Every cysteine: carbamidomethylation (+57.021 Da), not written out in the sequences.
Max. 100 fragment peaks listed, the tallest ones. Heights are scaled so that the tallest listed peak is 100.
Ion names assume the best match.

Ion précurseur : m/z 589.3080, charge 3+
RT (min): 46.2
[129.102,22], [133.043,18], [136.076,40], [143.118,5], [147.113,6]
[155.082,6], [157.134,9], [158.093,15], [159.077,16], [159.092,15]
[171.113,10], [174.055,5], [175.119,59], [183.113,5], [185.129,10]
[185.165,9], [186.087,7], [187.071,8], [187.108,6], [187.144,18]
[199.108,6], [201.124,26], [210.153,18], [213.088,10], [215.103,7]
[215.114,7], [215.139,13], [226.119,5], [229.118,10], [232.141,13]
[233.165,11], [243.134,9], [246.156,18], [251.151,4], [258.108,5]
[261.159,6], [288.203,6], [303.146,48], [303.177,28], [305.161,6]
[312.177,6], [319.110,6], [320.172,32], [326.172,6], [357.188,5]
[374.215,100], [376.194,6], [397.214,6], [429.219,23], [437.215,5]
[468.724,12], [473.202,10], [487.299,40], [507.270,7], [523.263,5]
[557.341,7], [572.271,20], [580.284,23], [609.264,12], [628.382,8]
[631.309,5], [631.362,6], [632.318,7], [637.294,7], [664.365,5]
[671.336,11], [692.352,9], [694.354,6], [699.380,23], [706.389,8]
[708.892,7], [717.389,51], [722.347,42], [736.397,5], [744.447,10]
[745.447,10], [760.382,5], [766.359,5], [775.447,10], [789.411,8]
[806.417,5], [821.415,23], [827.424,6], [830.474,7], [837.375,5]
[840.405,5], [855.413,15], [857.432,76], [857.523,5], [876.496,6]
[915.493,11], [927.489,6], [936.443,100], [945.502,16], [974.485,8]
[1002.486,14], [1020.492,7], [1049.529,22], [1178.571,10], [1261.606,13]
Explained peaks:
m/z 175.12: y1+ +R
m/z 232.14: y2+ +G
m/z 303.18: y3+ +A
m/z 374.22: y4+ +A
m/z 487.30: y5+ +I
m/z 717.39: y7+ +ET
m/z 830.47: y8+ +I
m/z 945.50: y9+ +D
m/z 171.11: b2+ +GL
m/z 437.22: b4+ +EH
m/z 609.26: b6+ +GD
m/z 722.35: b7+ +L
m/z 821.42: b8+ +V
m/z 936.44: b9+ +D
m/z 468.72: b9++
m/z 1049.53: b10+ +I
m/z 1178.57: b11+ +E
m/z 158.09: y1-NH3+
m/z 215.11: y2-NH3+
m/z 357.19: y4-NH3+
m/z 699.38: y7-H2O+
m/z 927.49: y9-H2O+
m/z 1261.61: b12-H2O+
m/z 631.31: b12-H2O++
m/z 143.12: a2+
m/z 694.35: a7+
m/z 157.13: int(IA-CO)
m/z 185.13: int(IA)
m/z 187.11: int(VD-CO)
m/z 187.14: int(TI-CO)
m/z 201.12: int(DL-CO)
m/z 215.10: int(VD)
m/z 215.14: int(TI)
m/z 229.12: int(DL)
m/z 243.13: int(LE)
Top candidate: GLEHGDLVDIETIAAGR - confident, 99%
Modified residues: none
Molecular formula: C75H124N22O27
Precursor error: +0.9 ppm
Intensity explained: 50%
Bond coverage: 13 of 16
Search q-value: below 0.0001
Observed mass: 1764.902 Da
Order not shown by the fragments: G1-L2, E3-H4, G5-D6

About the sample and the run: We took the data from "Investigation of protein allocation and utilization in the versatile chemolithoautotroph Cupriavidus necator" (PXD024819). The sample originates from Cupriavidus necator H16. Conditions of this sample: strain: H16 (DSM 428); genome: GCA_000009285.2; material: whole cells; setting: chemostat steady state; medium: minimal medium, ammonium limitation (fructose carbon source); dilution rate: 0.25 per hour. Protein cleavage by trypsin. Setup: Q Exactive HF, HCD.